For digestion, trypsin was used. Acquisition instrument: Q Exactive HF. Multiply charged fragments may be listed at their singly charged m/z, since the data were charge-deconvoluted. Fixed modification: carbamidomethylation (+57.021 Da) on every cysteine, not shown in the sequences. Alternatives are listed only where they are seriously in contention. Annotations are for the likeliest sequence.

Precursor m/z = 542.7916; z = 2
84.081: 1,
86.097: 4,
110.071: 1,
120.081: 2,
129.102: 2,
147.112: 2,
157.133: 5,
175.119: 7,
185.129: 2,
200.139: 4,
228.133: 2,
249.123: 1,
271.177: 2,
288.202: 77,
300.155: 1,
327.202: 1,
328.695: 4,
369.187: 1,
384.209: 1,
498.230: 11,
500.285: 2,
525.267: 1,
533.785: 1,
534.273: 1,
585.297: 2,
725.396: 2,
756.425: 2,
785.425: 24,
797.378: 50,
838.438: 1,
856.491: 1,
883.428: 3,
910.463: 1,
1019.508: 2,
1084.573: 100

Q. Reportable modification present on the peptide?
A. No modification to report.

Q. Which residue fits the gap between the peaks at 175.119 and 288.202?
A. The gap comes to 113.083. The residue that fits is leucine or isoleucine (L/I), residue mass 113.084.

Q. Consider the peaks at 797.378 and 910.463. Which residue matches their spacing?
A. That is a gap of 113.085, so it matches leucine or isoleucine (L/I) (residue mass 113.084).

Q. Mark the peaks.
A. y1 +R = 175.12 | y2 +I = 288.20 | y4 +PD = 500.29 | y5++ +R = 328.70 | y6 +E = 785.43 | b2 +AL = 185.13 | b3 +D = 300.16 | b5 +ER = 585.30 | b7 +PD = 797.38 | b8 +I = 910.46 | y2-NH3 = 271.18 | y6-H2O++ = 384.21 | y7-NH3 = 883.43 | a2 = 157.13 | p-H2O++ = 533.79 | p-NH3++ = 534.27 | p = 1084.57 | RPD internal = 369.19 | DERP internal = 498.23 | L/I immonium = 86.10

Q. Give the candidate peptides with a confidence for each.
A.
1) ALDERPDIR 99%

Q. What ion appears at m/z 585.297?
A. For m/z 585.297, the assignment is b5: the first 5 residues (ALDER), charge 1+.

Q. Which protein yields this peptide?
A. SH3 domain-containing protein (TASH3, F4IL68), residues 382 to 390 (not unique: other genes encoding it, 4).

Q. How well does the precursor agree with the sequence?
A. A theoretical m/z of 542.7909 puts the error at +1.3 ppm.